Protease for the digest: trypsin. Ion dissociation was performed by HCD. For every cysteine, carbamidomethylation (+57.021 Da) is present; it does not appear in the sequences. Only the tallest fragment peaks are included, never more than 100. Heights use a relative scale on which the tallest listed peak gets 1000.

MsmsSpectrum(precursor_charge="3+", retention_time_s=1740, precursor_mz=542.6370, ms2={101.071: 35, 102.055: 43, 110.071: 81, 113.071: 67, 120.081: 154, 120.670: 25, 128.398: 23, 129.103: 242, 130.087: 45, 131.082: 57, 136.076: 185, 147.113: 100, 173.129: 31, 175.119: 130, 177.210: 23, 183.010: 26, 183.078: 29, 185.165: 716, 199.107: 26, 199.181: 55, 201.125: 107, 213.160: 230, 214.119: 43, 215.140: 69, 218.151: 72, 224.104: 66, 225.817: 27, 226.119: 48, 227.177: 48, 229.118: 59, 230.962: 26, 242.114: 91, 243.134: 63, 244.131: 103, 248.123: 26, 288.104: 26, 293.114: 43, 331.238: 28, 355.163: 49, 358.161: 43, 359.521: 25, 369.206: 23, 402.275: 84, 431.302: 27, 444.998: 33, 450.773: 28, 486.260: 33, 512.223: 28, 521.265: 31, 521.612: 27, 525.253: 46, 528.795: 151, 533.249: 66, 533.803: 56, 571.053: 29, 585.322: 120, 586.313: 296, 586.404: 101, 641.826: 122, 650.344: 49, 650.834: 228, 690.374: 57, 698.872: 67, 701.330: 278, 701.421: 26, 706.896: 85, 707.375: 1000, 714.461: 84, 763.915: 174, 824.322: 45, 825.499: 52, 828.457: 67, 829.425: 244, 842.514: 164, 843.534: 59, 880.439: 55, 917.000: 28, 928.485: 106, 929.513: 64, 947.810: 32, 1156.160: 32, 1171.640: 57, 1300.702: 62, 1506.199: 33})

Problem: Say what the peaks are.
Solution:
707.38 → y11++
185.17 → a2
586.31 → y9++
701.33 → y5
829.43 → y6
213.16 → b2
650.83 → y10++
136.08 → imm Y
763.92 → y12++
120.08 → imm F
528.80 → y8++
175.12 → y1
641.83 → y10-H2O++
585.32 → b10-H2O++
928.49 → y7
244.13 → int(DK)
215.14 → int(LE-CO)
698.87 → y11-NH3++
243.13 → int(LE)
199.18 → int(IL-CO)
227.18 → int(IL)
358.16 → int(LED)
102.06 → imm E
486.26 → int(LEDK)

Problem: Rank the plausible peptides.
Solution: VILEDKVKN[Deamidated]FYTR
ID confidence: almost certain